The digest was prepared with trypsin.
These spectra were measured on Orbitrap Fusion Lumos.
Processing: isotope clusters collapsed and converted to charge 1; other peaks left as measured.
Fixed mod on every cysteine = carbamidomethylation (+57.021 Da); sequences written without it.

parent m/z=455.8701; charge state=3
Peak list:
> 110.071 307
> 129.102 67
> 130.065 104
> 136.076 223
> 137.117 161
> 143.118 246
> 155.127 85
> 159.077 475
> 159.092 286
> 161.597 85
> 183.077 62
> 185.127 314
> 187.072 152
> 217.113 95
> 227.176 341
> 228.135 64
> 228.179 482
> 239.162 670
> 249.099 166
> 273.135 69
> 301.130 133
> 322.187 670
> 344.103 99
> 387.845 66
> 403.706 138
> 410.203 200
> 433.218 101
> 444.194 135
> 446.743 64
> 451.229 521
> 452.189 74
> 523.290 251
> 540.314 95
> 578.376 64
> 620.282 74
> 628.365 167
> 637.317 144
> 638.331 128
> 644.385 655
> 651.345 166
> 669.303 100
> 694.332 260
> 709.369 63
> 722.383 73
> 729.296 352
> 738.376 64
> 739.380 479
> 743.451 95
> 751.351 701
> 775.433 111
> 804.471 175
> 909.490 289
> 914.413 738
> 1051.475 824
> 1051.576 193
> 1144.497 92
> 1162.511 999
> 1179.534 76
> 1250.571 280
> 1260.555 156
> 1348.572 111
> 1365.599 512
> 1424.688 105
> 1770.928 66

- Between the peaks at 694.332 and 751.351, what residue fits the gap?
  A residue mass of 57.021, that of glycine (G), matches the observed gap of 57.019.

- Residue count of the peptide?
  Its length is 11 residues.

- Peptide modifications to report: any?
  Yes, a heavy SILAC label on R11.

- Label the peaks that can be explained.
  185.127 y1; 322.187 y2; 161.597 y2 2+; 451.229 y3; 694.332 y5; 751.351 y6; 914.413 y7; 1051.475 y8; 1179.534 y9; 1250.571 y10; 187.072 b2; 452.189 b4; 729.296 b7; 433.218 y3-H2O; 217.113 y3-H2O 2+; 620.282 y4-NH3; 1162.511 y9-NH3; 159.077 a2; 1365.599 parent; 273.135 internal HY-CO; 301.130 internal HY; 110.071 imm. H; 136.076 imm. Y; 159.092 imm. W

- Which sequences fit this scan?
  DAQHYGGWEHR(+10)
P(correct): 0.99